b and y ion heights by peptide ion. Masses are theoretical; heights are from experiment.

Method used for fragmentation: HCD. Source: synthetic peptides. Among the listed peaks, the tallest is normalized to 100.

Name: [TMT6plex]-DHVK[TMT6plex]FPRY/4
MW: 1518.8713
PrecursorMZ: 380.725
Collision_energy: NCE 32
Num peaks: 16
182.081 1 y1+
241.632 24 b2++
291.166 3 b3++
313.532 9 b4+++
338.182 2 y2+
345.197 55 b1+
362.555 1 b5+++
392.568 2 y7+++
435.235 33 y3+
469.795 14 b4++
470.284 83 y5++
482.256 100 b2+
519.819 31 y6++
543.329 1 b5++
581.324 3 b3+
582.303 29 y4+

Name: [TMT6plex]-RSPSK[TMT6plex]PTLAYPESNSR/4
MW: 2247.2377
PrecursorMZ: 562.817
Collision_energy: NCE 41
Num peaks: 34
175.119 14 y1+
193.639 4 b1++
237.155 2 b2++
262.151 4 y2+
329.198 1 b4++
338.887 2 b5+++
345.164 21 y6++
371.238 2 b6+++
376.194 3 y3+
386.271 4 b1+
404.920 20 b7+++
426.696 1 y7++
442.615 27 b8+++
463.226 48 y4+
466.294 29 b9+++
473.303 2 b2+
507.827 13 b5++
520.648 7 b10+++
556.353 2 b6++
570.356 2 b3+
592.269 39 y5+
606.877 36 b7++
657.388 2 b4+
663.419 50 b8++
689.321 100 y6+
698.937 41 b9++
780.469 5 b10++
852.385 10 y7+
923.422 8 y8+
1014.646 1 b5+
1036.506 2 y9+
1137.553 1 y10+
1212.746 2 b7+
1234.606 2 y11+

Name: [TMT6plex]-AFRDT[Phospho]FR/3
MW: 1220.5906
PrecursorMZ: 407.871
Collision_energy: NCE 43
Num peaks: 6
175.119 100 y1+
301.207 100 b1+
302.692 20 b3++
322.187 45 y2+
360.206 32 b4++
448.276 36 b2+

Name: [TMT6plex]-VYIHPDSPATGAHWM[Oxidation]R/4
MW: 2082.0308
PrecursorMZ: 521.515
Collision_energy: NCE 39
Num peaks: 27
175.119 26 y1+
322.154 6 y2+
323.150 14 y4++
329.239 29 b1+
358.668 3 y5++
371.726 14 b4++
387.179 3 y6++
437.703 5 y7++
447.872 4 y12+++
473.222 4 y8++
477.766 20 b6++
492.302 97 b2+
508.234 17 y3+
521.282 62 b7++
565.264 7 y10++
569.808 5 b8++
605.386 100 b3+
645.293 7 y4+
655.851 3 b10++
684.361 12 b11++
719.880 8 b12++
742.445 34 b4+
773.351 7 y6+
874.399 7 y7+
881.449 9 b14++
945.436 4 y8+
1042.489 5 y9+

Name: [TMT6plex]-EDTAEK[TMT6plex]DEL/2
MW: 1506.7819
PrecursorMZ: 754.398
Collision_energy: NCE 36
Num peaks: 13
359.213 37 b1+
474.240 93 b2+
566.816 15 b6++
575.287 20 b3+
624.330 100 b7++
646.325 19 b4+
688.851 45 b8++
733.429 29 y4+
775.367 27 b5+
862.472 12 y5+
933.509 12 y6+
1034.557 30 y7+
1149.584 14 y8+

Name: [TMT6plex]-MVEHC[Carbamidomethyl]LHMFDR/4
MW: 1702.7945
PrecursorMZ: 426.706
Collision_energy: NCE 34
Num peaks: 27
175.119 72 y1+
284.631 4 y4++
290.146 23 y2+
353.160 30 y5++
361.211 71 b1+
363.694 36 b4++
372.501 14 y8+++
379.523 5 b7+++
409.703 4 y6++
437.214 100 y3+
443.709 49 b5++
460.279 57 b2+
489.718 16 y7++
500.251 10 b6++
510.568 1 b10+++
558.247 15 y8++
568.255 65 y4+
568.781 7 b7++
589.322 49 b3+
622.769 1 y9++
672.303 1 y10++
705.314 20 y5+
726.381 12 b4+
818.398 9 y6+
886.411 7 b5+
978.428 10 y7+
999.495 6 b6+

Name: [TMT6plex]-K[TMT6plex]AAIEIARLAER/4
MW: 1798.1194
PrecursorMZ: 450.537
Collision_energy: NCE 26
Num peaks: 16
175.119 41 y1+
294.218 12 b1++
329.736 6 b2++
365.255 12 b3++
375.199 12 y3+
414.756 78 y7++
421.797 19 b4++
437.955 22 b8+++
486.318 100 b5++
488.283 16 y4+
499.329 9 b10+++
542.343 75 b11+++
542.860 19 b6++
571.338 3 y10++
578.379 3 b7++
606.857 9 y11++

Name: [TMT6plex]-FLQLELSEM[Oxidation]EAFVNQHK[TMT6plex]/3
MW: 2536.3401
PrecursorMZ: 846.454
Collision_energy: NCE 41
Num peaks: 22
257.171 12 y2++
376.276 75 y1+
377.239 25 b1+
427.756 3 y5++
490.323 31 b2+
501.290 2 y6++
513.335 56 y2+
601.330 1 y8++
618.381 77 b3+
641.393 10 y3+
731.465 45 b4+
755.436 31 y4+
854.505 14 y5+
860.508 100 b5+
973.592 35 b6+
1001.573 11 y6+
1060.624 16 b7+
1072.610 4 y7+
1189.667 10 b8+
1201.653 2 y8+
1336.702 1 b9+
1465.745 1 b10+

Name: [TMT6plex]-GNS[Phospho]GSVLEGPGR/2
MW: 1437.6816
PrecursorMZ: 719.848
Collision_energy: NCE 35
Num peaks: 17
175.119 21 y1+
232.140 1 y2+
287.192 14 b1+
329.193 9 y3+
386.215 100 y4+
401.235 13 b2+
515.257 7 y5+
568.233 2 b3+
628.341 12 y6+
712.286 2 b5+
727.410 6 y7+
811.355 3 b6+
814.442 4 y8+
871.463 30 y9+
924.439 3 b7+
1053.482 6 b8+
1110.503 2 b9+

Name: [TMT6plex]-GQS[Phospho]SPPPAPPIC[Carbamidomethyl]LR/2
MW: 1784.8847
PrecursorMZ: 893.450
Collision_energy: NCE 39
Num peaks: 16
175.119 32 y1+
287.192 38 b1+
288.203 11 y2+
415.250 58 b2+
448.234 8 y3+
510.787 11 y9++
559.313 8 y10++
561.318 16 y4+
658.370 13 y5+
755.423 88 y6+
826.460 18 y7+
923.513 33 y8+
1020.566 44 y9+
1031.476 7 b8+
1117.619 100 y10+
1204.651 28 y11+